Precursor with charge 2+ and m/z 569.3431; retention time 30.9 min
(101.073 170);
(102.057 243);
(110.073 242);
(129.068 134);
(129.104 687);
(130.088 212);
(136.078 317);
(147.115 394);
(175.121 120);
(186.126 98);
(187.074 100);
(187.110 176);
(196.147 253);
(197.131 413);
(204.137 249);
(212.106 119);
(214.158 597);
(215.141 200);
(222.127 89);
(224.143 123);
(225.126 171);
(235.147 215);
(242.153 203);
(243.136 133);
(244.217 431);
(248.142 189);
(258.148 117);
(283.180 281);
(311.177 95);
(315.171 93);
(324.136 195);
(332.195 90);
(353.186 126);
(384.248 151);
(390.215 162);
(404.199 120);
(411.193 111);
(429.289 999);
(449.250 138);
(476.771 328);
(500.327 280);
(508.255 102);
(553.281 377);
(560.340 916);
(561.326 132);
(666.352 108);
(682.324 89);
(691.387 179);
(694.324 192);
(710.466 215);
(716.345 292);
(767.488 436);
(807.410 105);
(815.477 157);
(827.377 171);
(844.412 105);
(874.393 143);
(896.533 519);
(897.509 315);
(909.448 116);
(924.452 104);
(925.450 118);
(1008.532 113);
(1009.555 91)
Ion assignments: 101.07 (a1+), 102.06 (imm(E)), 129.10 (y1-H2O+), 130.09 (y1-NH3+), 147.12 (y1+), 214.16 (a2+), 224.14 (b2-H2O+), 225.13 (b2-NH3+), 242.15 (b2+), 283.18 (int. PGK), 353.19 (b3-H2O+), 384.25 (y8++), 411.19 (b4-NH3+), 429.29 (y4+), 500.33 (y5+), 560.34 (precursor-H2O++), 691.39 (b7-H2O+), 710.47 (y7+), 767.49 (y8+), 896.53 (y9+)
Hits:
#1 QIEGPLAPGKK: 0.98
PTMs: none
Chemical formula: C51H88N14O15
Theoretical neutral mass: 1136.6554 Da
Error: +14.3 ppm
Backbone bonds with an ion: 6 of 10
Protein's organism: Brochothrix thermosphacta
Measured neutral mass: 1136.672 Da
Residues the ladder does not order: Q1-I2, P5-L6, P8-K10
Looks chimeric with: DAHEQLLQGK/2 at m/z 569.80, with 187.07 (b2+), 204.14 (y2+), 324.14 (b3+), 332.20 (y3+), 694.32 (b6+), 807.41 (b7+), 815.48 (y7+)

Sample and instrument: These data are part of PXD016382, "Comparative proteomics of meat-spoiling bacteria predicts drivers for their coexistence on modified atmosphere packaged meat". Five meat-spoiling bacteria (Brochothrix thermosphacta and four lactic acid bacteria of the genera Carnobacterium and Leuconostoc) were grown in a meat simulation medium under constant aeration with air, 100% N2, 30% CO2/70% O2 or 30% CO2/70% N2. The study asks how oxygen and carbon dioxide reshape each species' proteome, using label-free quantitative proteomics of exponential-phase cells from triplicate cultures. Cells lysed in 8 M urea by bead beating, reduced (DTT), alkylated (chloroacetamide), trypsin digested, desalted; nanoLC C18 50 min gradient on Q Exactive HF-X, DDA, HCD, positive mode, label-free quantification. The digest was prepared with trypsin. Spectra from Q Exactive HF-X, fragmentation method HCD.